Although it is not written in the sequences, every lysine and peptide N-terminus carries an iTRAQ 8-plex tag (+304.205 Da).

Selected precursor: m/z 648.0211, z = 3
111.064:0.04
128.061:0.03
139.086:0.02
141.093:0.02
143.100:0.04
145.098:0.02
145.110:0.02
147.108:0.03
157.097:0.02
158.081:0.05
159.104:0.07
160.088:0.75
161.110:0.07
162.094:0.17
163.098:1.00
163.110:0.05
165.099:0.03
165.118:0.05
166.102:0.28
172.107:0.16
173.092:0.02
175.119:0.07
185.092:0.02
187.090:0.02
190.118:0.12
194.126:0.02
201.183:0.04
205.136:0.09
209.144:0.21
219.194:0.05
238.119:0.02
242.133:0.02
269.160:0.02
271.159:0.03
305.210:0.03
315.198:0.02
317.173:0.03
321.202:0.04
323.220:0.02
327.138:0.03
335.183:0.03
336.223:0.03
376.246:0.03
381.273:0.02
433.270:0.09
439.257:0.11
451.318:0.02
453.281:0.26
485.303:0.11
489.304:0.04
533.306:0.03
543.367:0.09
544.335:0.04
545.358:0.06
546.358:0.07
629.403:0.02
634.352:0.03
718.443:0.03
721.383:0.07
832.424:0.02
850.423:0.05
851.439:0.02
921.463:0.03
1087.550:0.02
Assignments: 175.119 is y1 +R | 533.306 is y5 | 634.352 is y6 +T | 721.383 is y7 +S | 850.423 is y8 +E | 921.463 is y9 +A | 433.270 is b1 +Q | 546.358 is b2 +I | 718.443 is b4 +TA | 832.424 is y8-H2O | 629.403 is b3-H2O | 305.210 is intact tag
ID: QITATTTAESTSSLAR
Estimated confidence: 90%
Alternative assignments: none in contention
Formula: C73[13C]7H140N23[15N]O31 | Precursor error: +4.8 ppm | Intensity explained: 11% | Bonds covered: 9 of 15 | Observed mass: 1941.041 Da | Order not fixed by the main ion series: T3-A4, S12-A15

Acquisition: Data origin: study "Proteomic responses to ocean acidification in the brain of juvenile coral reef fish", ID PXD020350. Species of origin: Acanthochromis polyacanthus. Whole brain proteins from AllPrep flow-through, acetone precipitated, urea lysis, trypsin digestion, Sep-Pak desalting, iTRAQ 8-plex labelling of pooled samples, SCX fractionation into 15 fractions, nanoLC-MS/MS on Q Exactive HF, positive mode, top-10 HCD, three technical replicates. The proteins had been digested by trypsin. MS/MS acquired on Q Exactive HF.